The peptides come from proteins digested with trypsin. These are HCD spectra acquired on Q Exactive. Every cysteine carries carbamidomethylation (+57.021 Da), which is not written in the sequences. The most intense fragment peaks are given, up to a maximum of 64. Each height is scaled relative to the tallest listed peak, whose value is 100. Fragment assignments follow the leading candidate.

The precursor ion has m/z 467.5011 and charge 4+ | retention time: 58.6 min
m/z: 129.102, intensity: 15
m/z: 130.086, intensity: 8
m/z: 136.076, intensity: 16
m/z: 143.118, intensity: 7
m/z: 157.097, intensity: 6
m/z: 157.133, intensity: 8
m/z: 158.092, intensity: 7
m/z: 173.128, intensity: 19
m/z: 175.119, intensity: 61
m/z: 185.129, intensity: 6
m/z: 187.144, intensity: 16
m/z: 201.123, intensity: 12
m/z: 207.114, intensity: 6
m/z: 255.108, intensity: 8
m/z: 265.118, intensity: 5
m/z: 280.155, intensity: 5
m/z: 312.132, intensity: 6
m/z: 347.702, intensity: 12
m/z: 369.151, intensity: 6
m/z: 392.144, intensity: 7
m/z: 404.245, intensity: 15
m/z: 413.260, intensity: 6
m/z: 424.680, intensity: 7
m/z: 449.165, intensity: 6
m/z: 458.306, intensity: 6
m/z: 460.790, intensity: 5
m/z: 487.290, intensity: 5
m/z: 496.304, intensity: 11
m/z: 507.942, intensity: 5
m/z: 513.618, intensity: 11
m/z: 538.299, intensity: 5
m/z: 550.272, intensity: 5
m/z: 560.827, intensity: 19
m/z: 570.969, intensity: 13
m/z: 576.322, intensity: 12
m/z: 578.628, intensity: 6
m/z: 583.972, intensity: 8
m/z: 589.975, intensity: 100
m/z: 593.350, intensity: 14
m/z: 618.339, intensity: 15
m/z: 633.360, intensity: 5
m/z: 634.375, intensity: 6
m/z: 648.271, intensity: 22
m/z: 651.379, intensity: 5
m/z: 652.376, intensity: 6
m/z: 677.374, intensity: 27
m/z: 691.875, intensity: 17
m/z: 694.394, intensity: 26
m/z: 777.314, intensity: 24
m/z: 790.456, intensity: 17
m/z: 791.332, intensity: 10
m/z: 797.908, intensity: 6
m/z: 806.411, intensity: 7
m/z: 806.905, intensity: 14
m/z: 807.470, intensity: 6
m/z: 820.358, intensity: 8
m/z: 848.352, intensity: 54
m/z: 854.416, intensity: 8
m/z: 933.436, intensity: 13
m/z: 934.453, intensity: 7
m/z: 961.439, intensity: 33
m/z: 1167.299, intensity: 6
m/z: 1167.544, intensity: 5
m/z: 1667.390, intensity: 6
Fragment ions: 175.119 = y1 +R, 593.350 = y4 +YVR, 694.394 = y5 +T, 347.702 = y5(2+), 404.245 = y6(2+) +I, 460.790 = y7(2+) +I, 496.304 = y8(2+) +A, 560.827 = y9(2+) +E, 618.339 = y10(2+) +D, 691.875 = y11(2+) +F, 513.618 = y12(3+) +R, 570.969 = y14(3+) +GD, 589.975 = y15(3+) +G, 157.097 = b2 +VG, 158.092 = y1-NH3, 413.260 = y3-NH3, 576.322 = y4-NH3, 677.374 = y5-NH3, 790.456 = y6-NH3, 129.102 = a2, 157.133 = internal AI-CO, 185.129 = internal AI, 265.118 = internal TY, 392.144 = internal FDE, 136.076 = imm(Y)
Peptide matches:
* VGGDRFDEAIITYVRR	99%
Chemical formula: C82H131N25O25
Precursor mass error: +0.3 ppm
Intensity explained: 53%
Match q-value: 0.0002
Precursor neutral mass: 1865.975 Da